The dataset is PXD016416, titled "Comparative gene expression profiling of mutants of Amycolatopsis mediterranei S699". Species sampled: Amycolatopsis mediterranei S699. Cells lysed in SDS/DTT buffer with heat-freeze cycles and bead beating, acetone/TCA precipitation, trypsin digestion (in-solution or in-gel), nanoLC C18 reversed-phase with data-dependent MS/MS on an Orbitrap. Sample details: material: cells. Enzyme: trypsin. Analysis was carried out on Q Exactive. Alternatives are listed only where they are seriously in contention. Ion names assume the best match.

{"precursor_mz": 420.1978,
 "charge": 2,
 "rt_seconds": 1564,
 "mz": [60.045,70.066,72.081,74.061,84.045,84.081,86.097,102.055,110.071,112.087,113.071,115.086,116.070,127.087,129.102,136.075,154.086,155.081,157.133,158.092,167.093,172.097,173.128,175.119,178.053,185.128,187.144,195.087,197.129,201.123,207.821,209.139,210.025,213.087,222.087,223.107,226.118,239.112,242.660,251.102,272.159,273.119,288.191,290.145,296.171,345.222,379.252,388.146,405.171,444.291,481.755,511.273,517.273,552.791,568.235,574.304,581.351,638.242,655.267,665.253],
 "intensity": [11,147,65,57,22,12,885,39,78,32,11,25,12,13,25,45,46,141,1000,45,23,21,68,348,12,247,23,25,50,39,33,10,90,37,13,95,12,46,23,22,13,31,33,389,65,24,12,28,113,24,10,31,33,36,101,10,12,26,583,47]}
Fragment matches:
imm. S: 60.045
imm. L/I: 86.097
imm. R-NH3: 112.087
imm. Y: 136.075
a(2): 157.133
y(1)-NH3: 158.092
int. LS-CO: 173.128
y(1): 175.119
b(2): 185.128
int. LS: 201.123
int. SY-CO: 223.107
int. SY: 251.102
b(3): 272.159
y(2)-NH3: 273.119
y(2): 290.145
y(3)-NH3: 388.146
y(3): 405.171
y(4): 568.235
y(5)-NH3: 638.242
y(5): 655.267
Proposed peptides:
1. ALSYDDR: almost certain
Chemical formula: C35H54N10O14
Theoretical neutral mass: 838.3821 Da
Explained intensity: 74%
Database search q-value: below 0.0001
Precursor neutral mass: 838.381 Da
Order not shown by the fragments: A1-L2